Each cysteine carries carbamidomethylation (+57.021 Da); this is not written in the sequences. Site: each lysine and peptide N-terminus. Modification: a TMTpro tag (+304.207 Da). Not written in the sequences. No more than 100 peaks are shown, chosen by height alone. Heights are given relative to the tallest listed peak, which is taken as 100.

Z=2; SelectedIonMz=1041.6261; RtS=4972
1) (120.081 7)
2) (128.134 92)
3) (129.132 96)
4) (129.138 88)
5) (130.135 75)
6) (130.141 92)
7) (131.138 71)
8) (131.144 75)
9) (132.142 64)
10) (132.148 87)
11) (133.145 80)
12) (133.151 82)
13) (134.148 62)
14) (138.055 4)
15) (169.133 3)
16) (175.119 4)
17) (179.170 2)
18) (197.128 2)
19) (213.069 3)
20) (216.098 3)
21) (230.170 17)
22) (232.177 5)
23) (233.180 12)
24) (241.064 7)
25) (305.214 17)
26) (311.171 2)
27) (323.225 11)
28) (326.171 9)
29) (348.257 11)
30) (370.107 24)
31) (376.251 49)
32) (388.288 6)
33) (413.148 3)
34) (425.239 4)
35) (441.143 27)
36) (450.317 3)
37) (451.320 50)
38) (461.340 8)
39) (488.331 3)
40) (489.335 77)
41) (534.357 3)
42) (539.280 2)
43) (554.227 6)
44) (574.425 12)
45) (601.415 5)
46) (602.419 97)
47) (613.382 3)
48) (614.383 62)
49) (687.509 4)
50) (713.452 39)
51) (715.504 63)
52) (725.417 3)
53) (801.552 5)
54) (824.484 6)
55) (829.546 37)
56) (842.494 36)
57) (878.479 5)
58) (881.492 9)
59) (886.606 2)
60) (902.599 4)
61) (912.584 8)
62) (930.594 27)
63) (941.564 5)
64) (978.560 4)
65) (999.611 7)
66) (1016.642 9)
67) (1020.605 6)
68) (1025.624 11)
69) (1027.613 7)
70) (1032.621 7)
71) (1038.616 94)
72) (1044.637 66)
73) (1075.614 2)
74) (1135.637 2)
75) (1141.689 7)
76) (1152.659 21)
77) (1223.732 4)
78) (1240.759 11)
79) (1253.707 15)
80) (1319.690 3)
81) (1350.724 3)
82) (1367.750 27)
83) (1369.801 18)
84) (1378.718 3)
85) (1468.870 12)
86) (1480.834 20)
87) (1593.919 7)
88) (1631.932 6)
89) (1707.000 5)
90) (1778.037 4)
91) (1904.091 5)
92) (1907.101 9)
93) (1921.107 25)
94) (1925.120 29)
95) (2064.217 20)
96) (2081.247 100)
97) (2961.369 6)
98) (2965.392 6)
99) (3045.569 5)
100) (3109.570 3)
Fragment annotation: y1 +K 451.32, y2 +Y 614.38, y3 +V 713.45, y4 +E 842.49, y5 +V 941.56, y6 +P 1038.62, y7 +N 1152.66, y8 +T 1253.71, y9 +N 1367.75, y10 +I 1480.83, y11 +I 1593.92, y12 +L 1707.00, b1 +A 376.25, b2 +L 489.34, b3 +I 602.42, b4 +I 715.50, b5 +N 829.55, b6 +T 930.59, b7 +N 1044.64, b8 +P 1141.69, b9 +V 1240.76, b10 +E 1369.80, b11 +V 1468.87, b12 +Y 1631.93, y4-H2O 824.48, y6-H2O 1020.61, y7-NH3 1135.64, y9-NH3 1350.72, b6-H2O 912.58, b7-NH3 1027.61, b9-NH3 1223.73, a1 348.26, a2 461.34, a3 574.43, a4 687.51, a5 801.55, a6 902.60, a7 1016.64, precursor-H2O^2+ 1032.62, int(PV-CO) 169.13, int(PV) 197.13, int(NT) 216.10, int(NPV) 311.17, int(PVE) 326.17, int(PVEV) 425.24, whole tag 305.21, reporter ion 128.13, reporter ion 129.13, reporter ion 129.14, reporter ion 130.14, reporter ion 130.14, reporter ion 131.14, reporter ion 131.14, reporter ion 132.14, reporter ion 132.15, reporter ion 133.15, reporter ion 133.15, reporter ion 134.15
Interpretation: ALIINTNPVEVYK
Posterior probability: 99%
Elemental formula: C84[13C]14H162N18[15N]4O26
Monoisotopic mass: 2081.2382 Da
Error: -0.3 ppm
Share of listed intensity explained: 82%
Backbone bonds with an ion: 12 of 12
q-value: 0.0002
Protein match: IQ motif containing GTPase activating protein 2 (Iqgap2, A0A8I6AM38)
Protein positions: 997-1009
Neutral mass: 2081.238 Da
Order not fixed by the main ion series: none

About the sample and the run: Sample: Rattus norvegicus. Conditions of this sample: material: hippocampus; time: aged (70 weeks old at start); tmt mix: ethanol gavage and water gavage rats; fraction: 14. Cleavage enzyme: trypsin. Spectra were acquired on Q Exactive HF.